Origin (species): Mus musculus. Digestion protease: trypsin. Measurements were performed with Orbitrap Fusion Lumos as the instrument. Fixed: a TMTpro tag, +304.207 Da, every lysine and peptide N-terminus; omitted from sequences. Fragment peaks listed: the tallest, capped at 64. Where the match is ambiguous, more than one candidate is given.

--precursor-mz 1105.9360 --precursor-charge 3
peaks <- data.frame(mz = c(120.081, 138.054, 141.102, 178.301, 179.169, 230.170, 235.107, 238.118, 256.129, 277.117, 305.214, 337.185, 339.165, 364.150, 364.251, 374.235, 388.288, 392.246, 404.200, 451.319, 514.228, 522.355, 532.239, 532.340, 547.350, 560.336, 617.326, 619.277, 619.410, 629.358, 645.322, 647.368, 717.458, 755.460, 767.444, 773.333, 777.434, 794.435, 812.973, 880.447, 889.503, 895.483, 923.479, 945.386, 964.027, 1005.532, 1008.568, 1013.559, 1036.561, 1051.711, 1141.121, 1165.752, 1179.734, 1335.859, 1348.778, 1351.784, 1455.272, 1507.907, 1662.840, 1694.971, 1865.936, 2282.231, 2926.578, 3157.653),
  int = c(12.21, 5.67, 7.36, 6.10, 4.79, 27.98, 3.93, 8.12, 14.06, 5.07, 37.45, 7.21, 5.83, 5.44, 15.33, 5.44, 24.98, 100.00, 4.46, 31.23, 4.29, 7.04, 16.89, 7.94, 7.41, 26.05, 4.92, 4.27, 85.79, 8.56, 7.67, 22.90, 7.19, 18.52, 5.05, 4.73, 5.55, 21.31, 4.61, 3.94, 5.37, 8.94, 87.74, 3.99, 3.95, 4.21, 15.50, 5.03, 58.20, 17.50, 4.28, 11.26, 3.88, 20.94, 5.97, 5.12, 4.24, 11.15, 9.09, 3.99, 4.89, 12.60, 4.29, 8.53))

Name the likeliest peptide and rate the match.
1) SPASFEIPASTTEADGDGLNKPAK [99%]

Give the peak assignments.
120.081 -> Imm-F; 235.107 -> internal SF; 238.118 -> internal PAS-H2O; 256.129 -> internal PAS; 277.117 -> internal FE; 305.214 -> tag ion; 364.150 -> internal SFE; 364.251 -> a1; 392.246 -> b1; 451.319 -> y1; 522.355 -> y2; 532.239 -> internal PASFE; 532.340 -> a3; 547.350 -> internal NK; 560.336 -> b3; 619.410 -> y3; 629.358 -> b4-H2O; 645.322 -> internal PASFEI; 647.368 -> b4; 717.458 -> internal GLNK; 794.435 -> b5; 895.483 -> a6; 923.479 -> b6; 1008.568 -> a7; 1036.561 -> b7; 1051.711 -> y4; 1165.752 -> y5; 1335.859 -> y7; 1507.907 -> y9

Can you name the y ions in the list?
y1, y2, y3, y4, y5, y7 and y9.

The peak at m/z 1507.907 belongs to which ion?
At m/z 1507.907: y9, corresponding to the last 9 residues (GDGLNKPAK), charge 1+.

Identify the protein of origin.
Transforming acidic coiled-coil-containing protein 2 (Tacc2, Q9JJG0), residues 587 to 610.